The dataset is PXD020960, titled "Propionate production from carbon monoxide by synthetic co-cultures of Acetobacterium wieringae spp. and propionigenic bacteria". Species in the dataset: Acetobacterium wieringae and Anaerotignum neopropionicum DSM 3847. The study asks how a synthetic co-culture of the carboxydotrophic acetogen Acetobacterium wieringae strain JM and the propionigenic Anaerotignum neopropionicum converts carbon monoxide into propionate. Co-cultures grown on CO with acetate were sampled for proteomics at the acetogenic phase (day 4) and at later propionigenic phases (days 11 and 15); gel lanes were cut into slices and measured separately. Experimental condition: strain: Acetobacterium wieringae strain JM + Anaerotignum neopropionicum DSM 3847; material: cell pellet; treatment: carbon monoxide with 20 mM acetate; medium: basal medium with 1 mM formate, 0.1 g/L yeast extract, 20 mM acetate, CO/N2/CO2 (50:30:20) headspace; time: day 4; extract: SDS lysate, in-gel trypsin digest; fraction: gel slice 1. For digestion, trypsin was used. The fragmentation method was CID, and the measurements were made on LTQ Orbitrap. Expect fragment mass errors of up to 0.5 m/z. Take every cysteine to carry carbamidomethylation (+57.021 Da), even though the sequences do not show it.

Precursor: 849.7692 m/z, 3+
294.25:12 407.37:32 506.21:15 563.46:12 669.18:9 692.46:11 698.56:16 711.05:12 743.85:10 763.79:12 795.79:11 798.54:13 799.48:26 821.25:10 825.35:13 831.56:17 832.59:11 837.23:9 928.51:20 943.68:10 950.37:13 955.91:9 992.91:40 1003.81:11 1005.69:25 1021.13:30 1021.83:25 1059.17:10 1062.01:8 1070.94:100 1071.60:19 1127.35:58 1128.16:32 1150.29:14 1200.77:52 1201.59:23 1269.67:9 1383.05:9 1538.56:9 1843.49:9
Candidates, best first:
1) TKAEMPAEAIEIIEAEEEGVIFK: secure, 99%
Mods: none; Elemental formula: C113H183N25O39S; Error: +1.3 ppm; Backbone bonds with an ion: 10 of 22
Interpreted peaks:
294.25 12 y2
407.37 32 y3
506.21 15 y4
563.46 12 y5
669.18 9 ?
692.46 11 y6
698.56 16 ?
711.05 12 ?
743.85 10 ?
763.79 12 b14++
795.79 11 ?
798.54 13 ?
799.48 26 b15++
821.25 10 y7
825.35 13 ?
831.56 17 ?
832.59 11 ?
837.23 9 ?
928.51 20 b17++
943.68 10 ?
950.37 13 y8
955.91 9 ?
992.91 40 b18++
1003.81 11 ?
1005.69 25 ?
1021.13 30 ?
1021.83 25 b19++
1059.17 10 ?
1062.01 8 b20-H2O++
1070.94 100 b20++
1071.60 19 ?
1127.35 58 b21++
1128.16 32 ?
1150.29 14 y10
1200.77 52 b22++
1201.59 23 ?
1269.67 9 ?
1383.05 9 ?
1538.56 9 ?
1843.49 9 ?